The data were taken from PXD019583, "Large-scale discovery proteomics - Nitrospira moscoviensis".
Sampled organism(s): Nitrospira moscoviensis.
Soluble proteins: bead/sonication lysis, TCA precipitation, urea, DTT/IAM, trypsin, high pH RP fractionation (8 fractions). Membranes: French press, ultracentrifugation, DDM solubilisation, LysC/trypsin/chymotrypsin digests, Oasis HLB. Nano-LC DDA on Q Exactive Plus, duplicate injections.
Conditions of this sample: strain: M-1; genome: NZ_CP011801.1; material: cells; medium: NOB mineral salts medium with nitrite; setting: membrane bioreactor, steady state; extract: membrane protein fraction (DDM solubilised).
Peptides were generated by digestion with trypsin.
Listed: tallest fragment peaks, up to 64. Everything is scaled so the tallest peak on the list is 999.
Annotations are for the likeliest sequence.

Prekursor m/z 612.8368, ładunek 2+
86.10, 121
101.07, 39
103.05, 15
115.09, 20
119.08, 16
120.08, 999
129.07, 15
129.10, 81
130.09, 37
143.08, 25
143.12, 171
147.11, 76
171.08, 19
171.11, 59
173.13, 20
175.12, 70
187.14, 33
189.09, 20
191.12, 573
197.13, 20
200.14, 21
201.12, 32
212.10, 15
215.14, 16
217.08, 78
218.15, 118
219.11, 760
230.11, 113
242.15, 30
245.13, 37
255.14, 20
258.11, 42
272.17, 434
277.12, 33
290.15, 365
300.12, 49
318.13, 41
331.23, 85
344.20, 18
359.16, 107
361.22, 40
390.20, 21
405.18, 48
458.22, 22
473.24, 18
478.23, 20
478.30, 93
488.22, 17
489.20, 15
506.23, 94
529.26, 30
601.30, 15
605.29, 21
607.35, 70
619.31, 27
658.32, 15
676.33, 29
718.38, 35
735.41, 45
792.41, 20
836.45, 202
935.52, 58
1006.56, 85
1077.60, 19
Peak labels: 120.08 is imm. F; 219.11 is b(2); 191.12 is a(2); 290.15 is b(3); 836.45 is y(7); 143.12 is AV-CO internal; 86.10 is imm. L/I; 218.15 is y(2); 230.11 is TQ internal; 359.16 is TQE internal; 506.23 is TQEF internal; 478.30 is y(4); 1006.56 is y(9); 331.23 is y(3); 129.10 is y(1)-H2O; 147.11 is y(1); 607.35 is y(5); 171.11 is AV internal; 935.52 is y(8); 405.18 is QEF internal; 735.41 is y(6); 258.11 is QE internal; 101.07 is imm. Q; 130.09 is y(1)-NH3; 718.38 is y(6)-NH3; 277.12 is EF internal; 201.12 is y(2)-NH3; 242.15 is AAV internal; 143.08 is AA internal; 458.22 is VTQE internal; 200.14 is y(2)-H2O; 390.20 is EFI internal; 115.09 is AA-CO internal; 1077.60 is y(10); 601.30 is b(6)-NH3; 212.10 is TQ-H2O internal
Putative IDs: {"FAAVTQEFIAK": "99%"}
Modifications: none; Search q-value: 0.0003; Protein: Multidrug efflux system protein (NITMOv2_0025, A0A0K2G6J6); Protein's organism: Nitrospira moscoviensis